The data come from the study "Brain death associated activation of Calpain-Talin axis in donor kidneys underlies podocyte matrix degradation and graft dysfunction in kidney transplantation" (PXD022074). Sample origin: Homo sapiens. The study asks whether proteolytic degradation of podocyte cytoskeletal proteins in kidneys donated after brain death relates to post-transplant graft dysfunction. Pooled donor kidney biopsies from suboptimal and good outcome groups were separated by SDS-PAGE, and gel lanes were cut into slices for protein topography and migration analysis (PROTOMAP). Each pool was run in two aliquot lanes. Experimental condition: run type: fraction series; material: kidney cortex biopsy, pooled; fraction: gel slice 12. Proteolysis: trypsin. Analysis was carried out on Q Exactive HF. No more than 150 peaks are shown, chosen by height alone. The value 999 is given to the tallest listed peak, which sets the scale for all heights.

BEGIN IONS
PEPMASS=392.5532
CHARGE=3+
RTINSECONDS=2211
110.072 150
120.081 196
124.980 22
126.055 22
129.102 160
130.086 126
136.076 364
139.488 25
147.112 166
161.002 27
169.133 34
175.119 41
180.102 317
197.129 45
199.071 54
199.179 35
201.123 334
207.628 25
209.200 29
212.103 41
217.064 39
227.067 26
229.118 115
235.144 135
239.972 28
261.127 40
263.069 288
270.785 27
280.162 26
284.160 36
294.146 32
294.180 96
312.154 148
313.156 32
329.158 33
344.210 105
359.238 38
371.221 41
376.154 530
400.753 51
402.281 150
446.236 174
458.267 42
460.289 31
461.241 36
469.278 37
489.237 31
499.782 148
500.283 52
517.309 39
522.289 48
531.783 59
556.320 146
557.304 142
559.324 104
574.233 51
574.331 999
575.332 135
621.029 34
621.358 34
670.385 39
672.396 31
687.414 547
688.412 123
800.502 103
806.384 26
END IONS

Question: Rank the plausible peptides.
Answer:
* IM(+15.99)DLLGDRVK [firm]

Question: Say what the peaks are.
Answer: 147.112 = y(1) | 402.281 = y(3) | 517.309 = y(4) | 574.331 = y(5) | 687.414 = y(6) | 344.210 = y(6)++ | 800.502 = y(7) | 400.753 = y(7)++ | 458.267 = y(8)++ | 531.783 = y(9)++ | 261.127 = b(2) | 376.154 = b(3) | 489.237 = b(4) | 129.102 = y(1)-H2O | 130.086 = y(1)-NH3 | 556.320 = y(5)-H2O | 557.304 = y(5)-NH3 | 670.385 = y(6)-NH3 | 499.782 = y(9)-CH4SO++ | 197.129 = b(2)-CH4SO | 312.154 = b(3)-CH4SO | 461.241 = a(4) | 371.221 = p-CH4SO+++ | 201.123 = internal-DL-CO | 229.118 = internal-DL | 263.069 = internal-M(+15.99)D | 329.158 = internal-GDR | 313.156 = b(3)-CH4SO isotope | 500.283 = y(9)-CH4SO++ isotope | 575.332 = y(5) isotope | 688.412 = y(6) isotope

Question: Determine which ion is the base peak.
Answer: That peak, m/z 574.331, is y(5): the last 5 residues (GDRVK), charge 1+.

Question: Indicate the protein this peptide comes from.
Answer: Amine oxidase [flavin-containing] B (MAOB, P27338), residues 221 to 230.

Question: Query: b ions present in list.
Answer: b2, b3 and b4.

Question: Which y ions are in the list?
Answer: y1, y3, y4, y5, y6, y7, y8 and y9.